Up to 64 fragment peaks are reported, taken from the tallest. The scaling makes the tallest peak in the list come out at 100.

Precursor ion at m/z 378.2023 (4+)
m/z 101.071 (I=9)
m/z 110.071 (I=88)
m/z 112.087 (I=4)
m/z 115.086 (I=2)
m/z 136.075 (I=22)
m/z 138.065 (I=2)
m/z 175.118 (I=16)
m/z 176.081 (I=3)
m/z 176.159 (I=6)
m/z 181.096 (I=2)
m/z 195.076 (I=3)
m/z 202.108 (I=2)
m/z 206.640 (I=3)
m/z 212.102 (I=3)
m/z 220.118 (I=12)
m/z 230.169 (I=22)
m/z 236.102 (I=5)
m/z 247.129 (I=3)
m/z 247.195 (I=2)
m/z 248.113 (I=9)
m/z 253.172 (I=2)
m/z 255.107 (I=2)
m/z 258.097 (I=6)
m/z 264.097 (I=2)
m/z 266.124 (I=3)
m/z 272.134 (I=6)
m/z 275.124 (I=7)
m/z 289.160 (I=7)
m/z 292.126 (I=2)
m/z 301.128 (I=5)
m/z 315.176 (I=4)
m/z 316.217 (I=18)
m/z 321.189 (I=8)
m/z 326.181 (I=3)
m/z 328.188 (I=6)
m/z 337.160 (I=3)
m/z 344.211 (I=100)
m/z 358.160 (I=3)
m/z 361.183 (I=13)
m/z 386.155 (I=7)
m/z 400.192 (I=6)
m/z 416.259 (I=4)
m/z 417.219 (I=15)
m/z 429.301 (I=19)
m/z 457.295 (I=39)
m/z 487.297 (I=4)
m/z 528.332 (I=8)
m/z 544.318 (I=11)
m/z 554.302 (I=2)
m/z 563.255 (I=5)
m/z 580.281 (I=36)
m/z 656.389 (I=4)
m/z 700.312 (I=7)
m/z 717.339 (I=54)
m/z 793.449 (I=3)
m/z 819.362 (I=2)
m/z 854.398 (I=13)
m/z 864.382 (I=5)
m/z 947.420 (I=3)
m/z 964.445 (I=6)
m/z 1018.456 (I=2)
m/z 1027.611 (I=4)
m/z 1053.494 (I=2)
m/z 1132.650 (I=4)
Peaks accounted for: 344.211 b1; 110.071 H immonium; 717.339 y5; 457.295 b2; 580.281 y4; 136.075 Y immonium; 230.169 whole tag; 429.301 a2; 316.217 a1; 175.118 y1; 417.219 y3; 854.398 y6; 101.071 Q immonium; 528.332 b3; 289.160 y2; 275.124 internal HH; 700.312 y5-NH3; 400.192 y3-NH3; 272.134 y2-NH3; 301.128 internal HY; 563.255 y4-NH3; 656.389 b4; 112.087 R-NH3 immonium; 247.129 internal HH-CO; 337.160 internal AQH; 266.124 internal QH; 793.449 b5; 1053.494 y8; 292.126 internal YQ
Peptide call: (tmt)-NLAQHHYQNR (prob. 99%)
Calculated monoisotopic mass: 1508.7799 Da; Error: +0.1 ppm; Intensity explained: 77%; Cleavages seen: 9 of 9; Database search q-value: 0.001; From protein: Multidrug resistance-associated protein 4-like (NEMVEDRAFT_v1g115547, A7SEN5); Taxon: Nematostella vectensis; Measured neutral mass: 1508.780 Da

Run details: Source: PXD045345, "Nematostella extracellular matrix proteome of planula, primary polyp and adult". The sample under study is from Nematostella vectensis. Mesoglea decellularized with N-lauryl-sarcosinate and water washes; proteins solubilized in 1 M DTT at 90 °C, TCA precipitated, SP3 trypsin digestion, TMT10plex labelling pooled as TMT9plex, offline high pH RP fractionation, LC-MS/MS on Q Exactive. Sample conditions: material: decellularized mesoglea (extracellular matrix). enzyme=trypsin. Instrument = Q Exactive.